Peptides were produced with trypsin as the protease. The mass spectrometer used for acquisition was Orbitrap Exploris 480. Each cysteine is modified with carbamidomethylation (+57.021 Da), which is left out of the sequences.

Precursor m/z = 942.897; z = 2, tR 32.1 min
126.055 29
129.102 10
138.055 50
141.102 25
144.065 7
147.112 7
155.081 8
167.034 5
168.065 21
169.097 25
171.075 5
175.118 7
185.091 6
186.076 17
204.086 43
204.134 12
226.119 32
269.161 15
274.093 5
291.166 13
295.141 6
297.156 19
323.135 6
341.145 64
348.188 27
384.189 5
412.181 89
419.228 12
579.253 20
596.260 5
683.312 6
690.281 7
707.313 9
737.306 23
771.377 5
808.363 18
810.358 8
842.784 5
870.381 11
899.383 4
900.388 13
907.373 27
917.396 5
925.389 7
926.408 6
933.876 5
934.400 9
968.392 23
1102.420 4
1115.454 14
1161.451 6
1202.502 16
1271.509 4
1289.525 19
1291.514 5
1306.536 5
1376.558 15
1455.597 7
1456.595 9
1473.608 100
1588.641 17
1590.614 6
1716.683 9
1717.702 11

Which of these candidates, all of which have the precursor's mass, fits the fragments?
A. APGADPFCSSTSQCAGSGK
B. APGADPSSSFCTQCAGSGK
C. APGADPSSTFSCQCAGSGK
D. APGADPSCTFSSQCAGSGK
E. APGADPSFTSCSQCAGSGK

B (APGADPSSSFCTQCAGSGK).

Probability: 0.99
Interpreted peaks: [(147.112, "y1"), (204.134, "y2"), (291.166, "y3"), (348.188, "y4"), (419.228, "y5"), (579.253, "y6"), (707.313, "y7"), (808.363, "y8"), (968.392, "y9"), (1115.454, "y10"), (1202.502, "y11"), (1289.525, "y12"), (1376.558, "y13"), (1473.608, "y14"), (737.306, "y14++"), (1588.641, "y15"), (1716.683, "y17"), (907.373, "y18++"), (169.097, "b2"), (226.119, "b3"), (297.156, "b4"), (412.181, "b5"), (596.260, "b7"), (917.396, "b10"), (1306.536, "b13"), (129.102, "y1-H2O"), (690.281, "y7-NH3"), (1271.509, "y12-H2O"), (1455.597, "y14-H2O"), (1456.595, "y14-NH3"), (899.383, "b10-H2O"), (141.102, "a2"), (269.161, "a4"), (384.189, "a5"), (155.081, "int. PG"), (185.091, "int. PS"), (341.145, "int. PGAD")]